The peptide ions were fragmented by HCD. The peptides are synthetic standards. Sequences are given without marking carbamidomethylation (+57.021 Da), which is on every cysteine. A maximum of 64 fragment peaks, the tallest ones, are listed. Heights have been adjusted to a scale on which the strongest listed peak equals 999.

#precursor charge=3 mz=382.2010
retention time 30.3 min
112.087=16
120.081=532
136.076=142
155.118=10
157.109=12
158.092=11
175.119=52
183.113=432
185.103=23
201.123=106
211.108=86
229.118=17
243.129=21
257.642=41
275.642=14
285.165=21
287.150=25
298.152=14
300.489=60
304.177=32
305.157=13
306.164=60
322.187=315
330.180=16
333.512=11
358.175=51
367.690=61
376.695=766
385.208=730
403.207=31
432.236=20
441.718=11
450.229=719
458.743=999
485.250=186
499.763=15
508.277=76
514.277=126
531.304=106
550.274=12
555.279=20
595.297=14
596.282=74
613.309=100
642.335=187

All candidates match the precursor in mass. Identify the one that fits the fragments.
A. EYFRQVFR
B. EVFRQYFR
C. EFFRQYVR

EVFRQYFR, candidate B. Match counts for b and y ions: 4 for A, 9 for B and 2 for C.

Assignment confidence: 0.99
Fragment assignments: y1+ = 175.119; y2+ = 322.187; y3+ = 485.250; y3++ = 243.129; y4+ = 613.309; y5++ = 385.208; y6++ = 458.743; y6+++ = 306.164; y7++ = 508.277; b2+ = 229.118; y1-H2O+ = 157.109; y1-NH3+ = 158.092; y2-H2O+ = 304.177; y2-NH3+ = 305.157; y4-H2O+ = 595.297; y4-NH3+ = 596.282; y5-NH3++ = 376.695; y6-NH3++ = 450.229; y7-NH3++ = 499.763; b2-H2O+ = 211.108; b3-H2O+ = 358.175; b4-H2O+ = 514.277; b4-H2O++ = 257.642; b5-H2O+ = 642.335; a2+ = 201.123; int(RQ) = 285.165; int(FRQ) = 432.236; int(VFRQ) = 531.304; Imm-R-NH3 = 112.087; Imm-F = 120.081; Imm-Y = 136.076